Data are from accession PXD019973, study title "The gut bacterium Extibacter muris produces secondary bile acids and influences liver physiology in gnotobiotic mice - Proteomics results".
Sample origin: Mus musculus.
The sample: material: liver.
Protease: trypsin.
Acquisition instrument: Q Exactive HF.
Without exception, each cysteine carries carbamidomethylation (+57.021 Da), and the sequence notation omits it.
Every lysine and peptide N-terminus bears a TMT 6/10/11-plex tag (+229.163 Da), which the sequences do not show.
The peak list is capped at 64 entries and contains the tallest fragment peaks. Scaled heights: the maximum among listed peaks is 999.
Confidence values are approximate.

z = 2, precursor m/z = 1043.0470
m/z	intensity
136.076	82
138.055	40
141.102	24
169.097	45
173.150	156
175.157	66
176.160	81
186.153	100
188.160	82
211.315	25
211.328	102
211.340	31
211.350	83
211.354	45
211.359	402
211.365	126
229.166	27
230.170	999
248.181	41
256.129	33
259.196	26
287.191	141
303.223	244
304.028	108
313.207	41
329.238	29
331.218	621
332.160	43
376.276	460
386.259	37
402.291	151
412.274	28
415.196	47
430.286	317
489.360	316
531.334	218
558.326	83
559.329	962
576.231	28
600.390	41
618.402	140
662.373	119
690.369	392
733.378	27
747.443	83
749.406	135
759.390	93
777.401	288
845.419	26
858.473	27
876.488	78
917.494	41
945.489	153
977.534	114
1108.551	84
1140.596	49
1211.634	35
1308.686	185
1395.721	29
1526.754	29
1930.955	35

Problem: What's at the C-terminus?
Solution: K = lysine.

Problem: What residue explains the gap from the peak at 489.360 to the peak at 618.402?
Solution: Observed difference: 129.042. Matching residue: glutamate (E). Residue mass: 129.043.

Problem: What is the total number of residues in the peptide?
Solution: Peptide length = 14 residues.

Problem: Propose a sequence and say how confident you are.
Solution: TVEMSPAYTEEELK
Confidence: 0.99
Not ruled out: n/a

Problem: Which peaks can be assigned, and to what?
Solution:
immonium Y 136.08
PA-CO internal 141.10
PA internal 169.10
whole tag 230.17
SPA internal 256.13
a1 303.22
b1 331.22
PAY internal 332.16
y1 376.28
a2 402.29
b2-H2O 412.27
b2 430.29
y2 489.36
a3 531.33
b3 559.33
y3-H2O 600.39
y3 618.40
a4 662.37
b4 690.37
y4 747.44
a5 749.41
b5-H2O 759.39
b5 777.40
y5-H2O 858.47
y5 876.49
a7 917.49
b7 945.49
y6 977.53
b8 1108.55
y7 1140.60
y8 1211.63
y9 1308.69
y10 1395.72
y11 1526.75